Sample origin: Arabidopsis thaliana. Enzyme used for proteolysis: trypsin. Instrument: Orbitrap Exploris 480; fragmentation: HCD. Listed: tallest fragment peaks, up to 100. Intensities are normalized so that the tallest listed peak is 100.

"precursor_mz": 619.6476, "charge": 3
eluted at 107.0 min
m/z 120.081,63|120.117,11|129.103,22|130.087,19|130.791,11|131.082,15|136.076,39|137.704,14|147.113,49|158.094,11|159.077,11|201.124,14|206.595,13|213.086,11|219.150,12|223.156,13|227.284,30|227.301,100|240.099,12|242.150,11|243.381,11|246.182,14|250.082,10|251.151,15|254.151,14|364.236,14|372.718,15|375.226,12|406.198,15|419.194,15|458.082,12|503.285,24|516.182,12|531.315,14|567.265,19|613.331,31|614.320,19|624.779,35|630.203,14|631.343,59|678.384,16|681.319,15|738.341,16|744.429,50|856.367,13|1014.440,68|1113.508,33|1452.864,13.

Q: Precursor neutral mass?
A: It is 1855.921 Da, since (m/z − 1.00728) × 3 gives that value.

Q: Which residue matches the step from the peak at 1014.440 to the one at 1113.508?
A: The distance between the peaks is 99.068, which fits the residue mass of valine (V), 99.068.

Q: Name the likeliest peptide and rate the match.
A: GTLLHLC[Methylthio]DDVIQQEVK
Chance of being right: 0.99

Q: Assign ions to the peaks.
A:
- 147.11: y1 +K
- 246.18: y2 +V
- 375.23: y3 +E
- 503.29: y4 +Q
- 631.34: y5 +Q
- 744.43: y6 +I
- 372.72: y6^2
- 159.08: b2 +GT
- 1014.44: b9
- 1113.51: b10 +V
- 129.10: y1-18
- 130.09: y1-17
- 613.33: y5-18
- 614.32: y5-17
- 254.15: b3-18
- 131.08: a2
- 223.16: int LH-28
- 242.15: int IQ
- 251.15: int LH
- 364.24: int LLH